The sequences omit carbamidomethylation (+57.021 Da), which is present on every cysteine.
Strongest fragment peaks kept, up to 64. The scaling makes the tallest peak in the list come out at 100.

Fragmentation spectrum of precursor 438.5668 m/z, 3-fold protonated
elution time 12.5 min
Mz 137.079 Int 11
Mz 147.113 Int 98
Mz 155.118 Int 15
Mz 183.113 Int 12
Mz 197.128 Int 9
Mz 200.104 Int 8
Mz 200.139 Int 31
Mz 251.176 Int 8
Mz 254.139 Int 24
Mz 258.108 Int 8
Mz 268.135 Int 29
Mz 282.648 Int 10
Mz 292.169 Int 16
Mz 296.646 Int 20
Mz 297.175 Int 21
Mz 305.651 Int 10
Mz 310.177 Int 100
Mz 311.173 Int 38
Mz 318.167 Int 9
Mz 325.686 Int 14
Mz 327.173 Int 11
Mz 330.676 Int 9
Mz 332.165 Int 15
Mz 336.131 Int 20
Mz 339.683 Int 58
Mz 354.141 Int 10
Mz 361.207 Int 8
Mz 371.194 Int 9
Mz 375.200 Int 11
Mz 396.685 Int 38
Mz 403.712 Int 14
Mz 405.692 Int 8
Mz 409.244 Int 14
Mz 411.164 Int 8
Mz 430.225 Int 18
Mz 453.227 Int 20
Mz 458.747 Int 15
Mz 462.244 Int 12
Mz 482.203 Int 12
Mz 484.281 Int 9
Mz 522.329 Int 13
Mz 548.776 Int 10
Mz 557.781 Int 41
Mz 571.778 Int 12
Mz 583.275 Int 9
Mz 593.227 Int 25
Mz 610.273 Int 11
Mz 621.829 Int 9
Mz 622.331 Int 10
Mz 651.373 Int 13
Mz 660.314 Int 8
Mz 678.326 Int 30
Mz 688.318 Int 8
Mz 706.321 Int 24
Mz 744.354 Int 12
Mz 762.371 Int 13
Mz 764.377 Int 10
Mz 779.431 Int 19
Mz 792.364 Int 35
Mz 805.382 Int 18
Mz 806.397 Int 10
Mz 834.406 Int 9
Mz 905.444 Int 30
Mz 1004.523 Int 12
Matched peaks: 147.113 [y1+ +K], 310.177 [y2+ +Y], 409.244 [y3+ +V], 522.329 [y4+ +I], 651.373 [y5+ +E], 779.431 [y7+ +GA], 458.747 [y8++ +H], 557.781 [y10++ +T[Dehydrated]D], 621.829 [y11++ +K], 200.139 [b2+ +AK], 268.135 [b5++ +T[Dehydrated]DH], 296.646 [b6++ +G], 332.165 [b7++ +A], 792.364 [b8+ +E], 396.685 [b8++], 905.444 [b9+ +I], 453.227 [b9++], 1004.523 [b10+ +V], 548.776 [y10-H2O++], 183.113 [b2-NH3+], 258.108 [GAE internal], 336.131 [T[Dehydrated]DH internal], 371.194 [GAEI internal], 622.331 [y11++ iso1]
Call: AKT[Dehydrated]DHGAEIVYK
Match confidence: low
Other candidates: AKTD[Dehydrated]HGAEIVYK (very low)
The site of the modification is ambiguous.
Protein: Microtubule-associated protein tau (MAPT, P10636)
Taxon: Homo sapiens

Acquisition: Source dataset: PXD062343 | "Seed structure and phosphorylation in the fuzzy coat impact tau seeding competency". Derived from Homo sapiens. The sample: treatment: GSK3 beta kinase. The proteins underwent trypsin digestion. Recorded with HCD fragmentation (instrument: Orbitrap Exploris 480).